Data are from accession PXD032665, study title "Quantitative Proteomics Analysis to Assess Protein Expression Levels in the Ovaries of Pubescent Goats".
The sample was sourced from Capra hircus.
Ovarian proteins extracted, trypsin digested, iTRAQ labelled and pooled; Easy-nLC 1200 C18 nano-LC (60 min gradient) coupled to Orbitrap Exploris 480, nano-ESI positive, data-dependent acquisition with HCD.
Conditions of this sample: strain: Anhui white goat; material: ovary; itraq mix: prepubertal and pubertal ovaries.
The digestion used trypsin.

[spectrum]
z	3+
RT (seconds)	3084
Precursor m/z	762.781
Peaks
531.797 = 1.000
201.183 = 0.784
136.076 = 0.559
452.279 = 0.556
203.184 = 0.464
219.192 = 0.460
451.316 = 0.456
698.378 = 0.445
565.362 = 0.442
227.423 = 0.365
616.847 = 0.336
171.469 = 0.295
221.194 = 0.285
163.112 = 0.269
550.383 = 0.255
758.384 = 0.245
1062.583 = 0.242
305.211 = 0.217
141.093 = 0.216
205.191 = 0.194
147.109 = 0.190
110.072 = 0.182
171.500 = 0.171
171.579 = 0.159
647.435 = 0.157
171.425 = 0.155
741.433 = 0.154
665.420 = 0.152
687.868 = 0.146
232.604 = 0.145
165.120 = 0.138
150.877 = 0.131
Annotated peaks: {"451.32": "y1", "550.38": "y2", "452.28": "b1", "565.36": "b2", "1062.58": "b6", "531.80": "b6++", "616.85": "b8++", "698.38": "b9++", "136.08": "imm Y", "305.21": "cleaved tag"}
Proposed peptide: (itraq8)-FIPREN(deam)GIYLIDVK(itraq8) - 0.98
Modifications: an iTRAQ 8-plex tag on the N-terminus, deamidation on N6 and an iTRAQ 8-plex tag on K14 | Elemental formula: C93[13C]14H172N24[15N]2O28 | Backbone bonds with an ion: 7 of 13 | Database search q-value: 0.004